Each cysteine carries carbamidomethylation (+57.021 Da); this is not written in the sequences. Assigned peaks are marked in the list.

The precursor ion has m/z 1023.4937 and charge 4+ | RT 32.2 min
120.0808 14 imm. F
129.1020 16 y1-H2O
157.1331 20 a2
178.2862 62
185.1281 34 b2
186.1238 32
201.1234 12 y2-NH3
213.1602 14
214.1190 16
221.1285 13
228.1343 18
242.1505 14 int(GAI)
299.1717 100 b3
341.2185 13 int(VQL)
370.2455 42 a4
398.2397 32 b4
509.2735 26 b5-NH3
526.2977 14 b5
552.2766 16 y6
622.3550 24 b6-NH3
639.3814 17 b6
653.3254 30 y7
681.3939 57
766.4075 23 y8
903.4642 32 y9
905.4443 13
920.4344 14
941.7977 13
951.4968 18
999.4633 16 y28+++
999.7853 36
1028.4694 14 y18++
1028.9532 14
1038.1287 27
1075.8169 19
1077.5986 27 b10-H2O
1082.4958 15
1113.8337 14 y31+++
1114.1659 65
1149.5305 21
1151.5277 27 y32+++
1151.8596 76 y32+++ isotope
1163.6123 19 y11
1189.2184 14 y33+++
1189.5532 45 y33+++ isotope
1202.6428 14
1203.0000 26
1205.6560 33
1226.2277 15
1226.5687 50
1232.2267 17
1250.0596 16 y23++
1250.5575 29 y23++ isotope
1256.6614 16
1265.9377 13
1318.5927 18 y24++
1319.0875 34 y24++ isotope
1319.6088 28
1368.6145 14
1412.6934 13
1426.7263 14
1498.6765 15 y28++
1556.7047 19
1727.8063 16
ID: LANVQLLDIDGGFVHSDGAISCHDMFDFLHLTGGGYAK, probable
Modified residues: only the fixed ones; Calculated monoisotopic mass: 4089.9353 Da; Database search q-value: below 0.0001; Protein's organism: Mus musculus; Order not shown by the fragments: L1-A2, D8-D10, G11-V14, S16-I20, S21-D27, F28-L29, G33-K38

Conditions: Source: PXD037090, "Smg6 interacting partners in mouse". Origin (species): Mus musculus. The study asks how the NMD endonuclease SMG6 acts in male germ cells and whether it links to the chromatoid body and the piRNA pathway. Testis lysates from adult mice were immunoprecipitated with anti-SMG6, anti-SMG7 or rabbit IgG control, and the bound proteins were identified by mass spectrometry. Experimental condition: material: chromatoid body from testis; genotype: control (Smg6 floxed, Ngn3-Cre negative); extract: DDX4 immunoprecipitation (chromatoid body isolation). The protein sample was treated with trypsin for digestion. Acquired on LTQ Orbitrap Elite with HCD.